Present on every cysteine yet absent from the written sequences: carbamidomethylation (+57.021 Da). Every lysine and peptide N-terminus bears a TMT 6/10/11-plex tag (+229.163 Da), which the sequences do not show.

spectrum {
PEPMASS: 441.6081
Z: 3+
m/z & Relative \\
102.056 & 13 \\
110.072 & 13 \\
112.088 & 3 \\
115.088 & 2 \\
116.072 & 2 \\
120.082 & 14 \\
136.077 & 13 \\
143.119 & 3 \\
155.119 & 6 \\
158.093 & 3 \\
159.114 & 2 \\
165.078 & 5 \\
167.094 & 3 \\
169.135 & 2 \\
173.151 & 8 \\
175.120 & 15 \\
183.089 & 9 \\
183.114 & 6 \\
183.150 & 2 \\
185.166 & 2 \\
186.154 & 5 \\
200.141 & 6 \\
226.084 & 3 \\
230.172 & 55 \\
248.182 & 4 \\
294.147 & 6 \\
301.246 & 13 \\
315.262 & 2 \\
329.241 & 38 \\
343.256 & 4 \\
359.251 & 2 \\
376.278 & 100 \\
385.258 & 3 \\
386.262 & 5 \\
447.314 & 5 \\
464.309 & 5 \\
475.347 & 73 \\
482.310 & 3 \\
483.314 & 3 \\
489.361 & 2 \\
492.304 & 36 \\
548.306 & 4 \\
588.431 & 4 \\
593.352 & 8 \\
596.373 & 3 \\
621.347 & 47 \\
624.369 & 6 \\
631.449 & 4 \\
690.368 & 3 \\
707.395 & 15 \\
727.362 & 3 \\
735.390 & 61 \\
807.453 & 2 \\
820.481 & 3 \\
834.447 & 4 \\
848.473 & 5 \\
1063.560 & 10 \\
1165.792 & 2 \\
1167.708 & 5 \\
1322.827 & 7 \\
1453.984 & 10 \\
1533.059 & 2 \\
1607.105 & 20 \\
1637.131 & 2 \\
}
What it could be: {"VYENIVK": 0.99}
Modified residues: only the fixed ones
Chemical formula: C56[13C]8H105N11[15N]2O16
Monoisotopic mass: 1321.8011 Da
Intensity explained: 67%
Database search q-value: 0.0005
Organism: Cupriavidus necator
Observed mass: 1321.802 Da
Stretches of unproven order: none
Ion assignments: {"imm E": 102.056, "imm Y": 136.077, "cleaved tag": 230.172, "a1+": 301.246, "b1+": 329.241, "y1-NH3+": 359.251, "y1+": 376.278, "a2+": 464.309, "y2+": 475.347, "b2+": 492.304, "y3+": 588.431, "a3+": 593.352, "b3+": 621.347, "a4+": 707.395, "b4+": 735.390, "a5+": 820.481, "b5+": 848.473}

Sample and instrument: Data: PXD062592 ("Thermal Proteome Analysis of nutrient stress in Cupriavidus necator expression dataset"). Species: Cupriavidus necator H16. Sample details: strain: H16; material: cells. The enzyme used for digestion was trypsin. MS used: Q Exactive. The peak lists were processed by MaxQuant, which moves fragments of known charge to their 1+ m/z.